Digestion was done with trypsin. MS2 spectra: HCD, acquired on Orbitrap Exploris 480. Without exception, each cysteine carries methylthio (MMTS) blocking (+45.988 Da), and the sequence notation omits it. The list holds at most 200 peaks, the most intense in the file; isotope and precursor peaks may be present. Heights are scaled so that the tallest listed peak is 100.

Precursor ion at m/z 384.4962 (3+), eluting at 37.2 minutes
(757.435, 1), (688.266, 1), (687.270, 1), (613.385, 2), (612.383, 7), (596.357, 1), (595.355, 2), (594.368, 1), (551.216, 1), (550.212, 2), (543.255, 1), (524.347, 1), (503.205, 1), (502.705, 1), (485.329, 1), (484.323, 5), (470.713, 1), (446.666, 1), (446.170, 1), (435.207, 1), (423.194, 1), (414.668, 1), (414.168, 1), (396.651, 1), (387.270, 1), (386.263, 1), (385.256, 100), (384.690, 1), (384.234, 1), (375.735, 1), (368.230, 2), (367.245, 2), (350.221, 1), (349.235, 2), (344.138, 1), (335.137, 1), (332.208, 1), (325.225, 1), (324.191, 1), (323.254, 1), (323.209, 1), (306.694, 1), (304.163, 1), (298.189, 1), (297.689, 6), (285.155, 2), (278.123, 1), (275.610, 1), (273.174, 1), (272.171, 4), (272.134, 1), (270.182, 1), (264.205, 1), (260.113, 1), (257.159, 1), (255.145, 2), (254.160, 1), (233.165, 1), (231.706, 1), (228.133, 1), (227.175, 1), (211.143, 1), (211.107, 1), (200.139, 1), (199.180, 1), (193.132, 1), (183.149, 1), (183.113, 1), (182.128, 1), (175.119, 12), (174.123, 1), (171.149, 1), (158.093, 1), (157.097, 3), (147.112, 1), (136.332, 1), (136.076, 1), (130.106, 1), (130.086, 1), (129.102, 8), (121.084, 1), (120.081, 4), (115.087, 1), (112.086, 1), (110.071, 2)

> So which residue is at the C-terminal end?
Arginine, written R.

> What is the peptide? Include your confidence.
FLGM[+15.9949]HPCER
Confidence: probable, 90%
Could also be: nothing close

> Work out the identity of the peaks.
- 110.071: imm. H
- 112.086: imm. R-NH3
- 120.081: imm. F
- 121.084: imm. F iso1
- 158.093: y1-NH3
- 175.119: y1
- 233.165: a2
- 275.610: y4++
- 304.163: y2
- 335.137: y5-H2O++
- 344.138: y5++
- 414.168: y7-CH4SO++
- 414.668: y7-CH4SO++ iso1
- 446.170: y7++
- 470.713: y8-CH4SO++
- 502.705: y8++
- 503.205: y8++ iso1
- 550.212: y4
- 551.216: y4 iso1
- 687.270: y5

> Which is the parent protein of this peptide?
Coatomer subunit gamma-1 (Copg1, Q4AEF8), residues 807 to 815.

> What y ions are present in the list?
y1, y2, y4, y5, y7 and y8.

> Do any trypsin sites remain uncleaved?
None present.

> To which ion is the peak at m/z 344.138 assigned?
The ion y5++ accounts for m/z 344.138: the last 5 residues (HPCER), charge 2+.